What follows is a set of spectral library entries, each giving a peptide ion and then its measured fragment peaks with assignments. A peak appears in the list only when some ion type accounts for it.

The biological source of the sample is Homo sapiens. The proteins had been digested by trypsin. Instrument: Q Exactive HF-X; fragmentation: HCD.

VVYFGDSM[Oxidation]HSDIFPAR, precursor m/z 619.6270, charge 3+
136.075 65 immonium Y
171.149 100 a2
175.119 17 y1
199.144 39 b2
235.143 6 internal VY-CO
263.138 14 internal VY
283.143 27 internal YF-CO
311.137 7 internal YF
326.181 5 y3-NH3
343.208 27 y3
362.207 5 b3
471.742 6 y8 2+
490.275 16 y4
556.775 4 y10-CH4SO 2+
588.776 7 y10 2+
603.365 14 y5
642.800 17 y12-CH4SO 2+
665.791 4 y12-H2O 2+
674.799 25 y12 2+
716.334 20 y13-CH4SO 2+
718.383 10 y6
748.334 22 y13 2+
797.867 22 y14-CH4SO 2+
805.417 23 y7
821.359 4 y14-NH3 2+
829.865 22 y14 2+
942.482 15 y8
Confidence: 0.99

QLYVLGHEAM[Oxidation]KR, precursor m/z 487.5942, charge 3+
110.072 100 immonium H
136.076 86 immonium Y
175.119 73 y1
214.155 24 a2
394.200 20 y6 2+
422.707 33 y7 2+
479.248 52 y8 2+
481.591 38 precursor-H2O 3+
528.785 20 y9 2+
610.317 23 y10 2+
Confidence: 0.99

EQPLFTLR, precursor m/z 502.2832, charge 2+
70.066 33 immonium P
84.045 19 immonium E-H2O
86.097 100 immonium L/I
102.055 29 a1
120.081 16 immonium F
175.119 13 y1
183.149 19 internal PL-CO
211.143 9 internal PL
240.097 24 b2-H2O
241.081 9 b2-NH3
258.107 13 b2
373.730 22 y6 2+
389.250 10 y3
536.318 23 y4
649.406 11 y5
746.454 65 y6
Confidence: 0.99